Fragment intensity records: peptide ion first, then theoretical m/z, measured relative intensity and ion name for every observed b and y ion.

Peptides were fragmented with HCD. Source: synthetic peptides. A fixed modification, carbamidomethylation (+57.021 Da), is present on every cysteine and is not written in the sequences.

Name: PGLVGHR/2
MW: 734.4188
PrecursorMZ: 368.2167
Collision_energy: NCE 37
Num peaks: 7
155.0815 849 b2
175.1190 809 y1
268.1656 100 b3
369.1993 370 y3
468.2677 450 y4
581.3518 110 y5
638.3733 999 y6

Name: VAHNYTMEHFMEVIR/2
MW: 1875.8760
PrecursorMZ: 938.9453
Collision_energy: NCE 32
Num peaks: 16
175.1190 250 y1
308.1717 539 b3
387.2714 150 y3
422.2146 300 b4
585.2780 140 b5
647.3545 120 y5
785.3630 280 y12++
794.4229 250 y6
853.8925 689 y13++
889.4111 230 y14++
931.4818 549 y7
1060.5244 430 y8
1191.5649 500 y9
1292.6125 999 y10
1455.6759 889 y11
1569.7189 929 y12

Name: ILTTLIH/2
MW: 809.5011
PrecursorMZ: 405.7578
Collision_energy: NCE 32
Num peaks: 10
156.0768 999 y1
227.1754 150 b2
269.1608 340 y2
328.2231 20 b3
382.2449 90 y3
429.2708 80 b4
483.2926 80 y4
542.3548 10 b5
584.3402 260 y5
697.4243 80 y6

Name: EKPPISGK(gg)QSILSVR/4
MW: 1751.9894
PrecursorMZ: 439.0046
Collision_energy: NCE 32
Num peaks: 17
175.1190 240 y1
237.6554 30 y4++
258.1448 20 b2
274.1874 60 y2
355.1976 100 b3
361.2194 689 y3
452.2504 120 b4
474.3035 999 y4
522.8116 50 y8++
551.3224 20 y9++
565.3344 50 b5
587.3875 190 y5
594.8384 40 y10++
652.3665 10 b6
674.4196 250 y6
709.3879 10 b7
802.4781 220 y7

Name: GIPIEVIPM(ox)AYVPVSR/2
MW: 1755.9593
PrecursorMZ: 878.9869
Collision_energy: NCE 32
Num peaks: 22
171.1128 10 b2
175.1190 30 y1
262.1510 20 y2
268.1656 70 b3
381.2496 20 b4
458.2722 200 y4
510.2922 70 b5
518.2682 140 y9++
557.3406 40 y5
574.8102 20 y10++
609.3607 230 b6
720.4039 50 y6
722.4447 30 b7
791.4410 50 y7
793.9342 20 y14++
938.4764 30 y8
1035.5292 999 y9
1148.6133 160 y10
1247.6816 100 y11
1376.7242 80 y12
1489.8083 20 y13
1586.8611 20 y14

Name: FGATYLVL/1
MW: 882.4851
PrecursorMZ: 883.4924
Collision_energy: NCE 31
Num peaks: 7
205.0972 500 b2
231.1703 444 y2
276.1343 703 b3
377.1819 851 b4
540.2453 999 b5
653.3293 906 b6
752.3978 148 b7

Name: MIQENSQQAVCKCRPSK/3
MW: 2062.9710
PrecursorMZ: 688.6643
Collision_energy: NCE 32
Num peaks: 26
147.1128 30 y1
245.1318 210 b2
331.1976 90 y3
373.1904 90 b3
468.2311 40 y7++
487.2987 60 y4
502.2330 20 b4
517.7653 40 y8++
553.2839 70 y9++
617.3132 80 y10++
647.3293 90 y5
681.3425 70 y11++
724.8585 220 y12++
775.4243 80 y6
781.8799 450 y13++
846.4012 699 y14++
867.3976 20 b14++
910.4305 999 y15++
915.9240 20 b15++
935.4550 250 y7
959.4251 20 b8
966.9725 180 y16++
1034.5234 130 y8
1105.5605 150 y9
1233.6190 90 y10
1562.7526 20 y13

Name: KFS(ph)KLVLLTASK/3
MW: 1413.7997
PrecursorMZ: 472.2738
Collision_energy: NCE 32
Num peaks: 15
147.1128 250 y1
234.1448 549 y2
260.1605 20 y5++
276.1707 240 b2
305.1819 370 y3
392.2119 50 b6++
406.2296 939 y4
519.3137 999 y5
571.2640 130 b4
632.3978 949 y6
684.3480 80 b5
731.4662 310 y7
783.4164 60 b6
844.5502 70 y8
896.5005 50 b7

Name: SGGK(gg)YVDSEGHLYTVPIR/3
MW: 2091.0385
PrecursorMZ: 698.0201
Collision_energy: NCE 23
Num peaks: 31
145.0608 20 b2
175.1190 40 y1
202.0822 20 b3
385.2558 110 y3
444.2201 350 b4
484.3242 50 y4
499.7927 70 y8++
528.3035 120 y9++
585.3719 150 y5
592.8248 20 y10++
607.2834 180 b5
616.2706 230 b11++
636.3408 250 y11++
672.8126 230 b12++
693.8542 420 y12++
706.3519 130 b6
743.3884 500 y13++
748.4352 390 y6
754.3442 90 b13++
804.8681 30 b14++
821.3788 80 b7
824.9201 999 y14++
854.4023 40 b15++
861.5193 180 y7
908.4108 10 b8
945.9891 30 y15++
974.4998 40 y16++
998.5782 10 y8
1037.4534 40 b9
1055.5996 20 y9
1094.4749 30 b10

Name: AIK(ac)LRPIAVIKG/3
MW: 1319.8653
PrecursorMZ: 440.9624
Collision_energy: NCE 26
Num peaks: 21
185.1284 160 b2
204.1343 250 y2
312.7132 90 b5++
317.2183 70 y3
349.2340 40 y7++
355.2340 100 b3
361.2396 50 b6++
416.2867 20 y4
417.7816 20 b7++
427.2845 70 y8++
453.3002 40 b8++
483.8266 410 y9++
487.3239 50 y5
502.8344 30 b9++
568.8793 999 y10++
624.4191 40 b5
625.4214 130 y11++
697.4607 60 y7
721.4719 100 b6
834.5560 20 b7
1004.6615 70 b9

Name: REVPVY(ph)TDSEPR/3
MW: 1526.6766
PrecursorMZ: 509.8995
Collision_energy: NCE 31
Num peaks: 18
175.1190 90 y1
241.6397 70 b4++
272.1717 619 y2
286.1510 130 b2
385.2194 999 b3
401.2143 60 y3
412.6888 60 b6++
463.2126 20 b7++
482.2722 40 b4
488.2463 480 y4
572.2396 90 y9++
581.3406 889 b5
603.2733 400 y5
704.3210 340 y6
824.3702 170 b6
947.3506 270 y7
1040.4448 40 b8
1046.4191 10 y8